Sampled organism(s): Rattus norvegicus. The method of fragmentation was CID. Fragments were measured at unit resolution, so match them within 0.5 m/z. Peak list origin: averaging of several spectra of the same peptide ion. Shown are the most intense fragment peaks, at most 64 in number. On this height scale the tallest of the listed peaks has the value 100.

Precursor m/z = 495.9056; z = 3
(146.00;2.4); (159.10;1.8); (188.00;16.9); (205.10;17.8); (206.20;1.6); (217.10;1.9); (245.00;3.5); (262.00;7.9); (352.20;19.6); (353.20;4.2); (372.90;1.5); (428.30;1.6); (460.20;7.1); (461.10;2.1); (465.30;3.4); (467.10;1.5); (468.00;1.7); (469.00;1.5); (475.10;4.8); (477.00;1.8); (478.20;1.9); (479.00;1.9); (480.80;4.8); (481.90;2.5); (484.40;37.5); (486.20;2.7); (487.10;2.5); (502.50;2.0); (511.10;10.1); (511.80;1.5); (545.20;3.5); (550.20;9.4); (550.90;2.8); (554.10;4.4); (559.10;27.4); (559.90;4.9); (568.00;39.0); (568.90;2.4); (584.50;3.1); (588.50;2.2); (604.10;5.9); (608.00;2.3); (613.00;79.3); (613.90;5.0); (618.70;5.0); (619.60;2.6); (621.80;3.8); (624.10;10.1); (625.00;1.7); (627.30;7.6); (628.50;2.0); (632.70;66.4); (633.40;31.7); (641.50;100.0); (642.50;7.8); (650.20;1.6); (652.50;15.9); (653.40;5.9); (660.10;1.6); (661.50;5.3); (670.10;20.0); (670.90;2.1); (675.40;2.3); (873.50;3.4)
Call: FNGGGHINHSIFW
Probability correct: 99%
Lower-ranked matches: none found
PTMs: none
Intensity explained: 56%
Species: Rattus norvegicus
Annotated peaks:
205.10 → y(1)
262.00 → b(2)
352.20 → y(2)
353.20 → y(2) isotope
465.30 → y(3)
511.10 → b(10)++
568.00 → b(11)++
584.50 → y(10)++
613.00 → y(11)++
632.70 → b(12)-H2O++ or b(12)-NH3++
641.50 → b(12)++
670.10 → y(12)++